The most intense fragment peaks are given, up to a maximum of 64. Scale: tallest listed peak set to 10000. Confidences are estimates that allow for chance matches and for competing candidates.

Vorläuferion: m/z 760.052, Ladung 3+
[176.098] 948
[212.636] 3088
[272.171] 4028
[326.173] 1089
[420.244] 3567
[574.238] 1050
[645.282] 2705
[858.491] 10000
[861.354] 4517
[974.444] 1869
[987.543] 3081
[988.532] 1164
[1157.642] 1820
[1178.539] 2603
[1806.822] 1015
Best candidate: TGHMFASEIFGIEPDLITTAK, 0.90
Modified residues: none
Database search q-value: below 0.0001
Source protein: 4-aminobutyrate aminotransferase (gabT, A0A4Y4B4Y3)
Location: 278-298
Annotation: internal PDL = 326.17; y4 = 420.24; b5 = 574.24; b6 = 645.28; y8 = 858.49; b8 = 861.35; b9 = 974.44; y9 = 987.54; y11 = 1157.64; b11 = 1178.54

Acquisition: The sample material stems from Microbacterium sp. Proteins separated briefly by SDS-PAGE, excised as polyacrylamide bands, trypsin-digested; peptides analysed by nanoLC-MS/MS on a Q Exactive HF with a 180-min gradient. The sample: strain: Viu2A. The digest was prepared with trypsin. Mass spectrometer used: Q Exactive HF.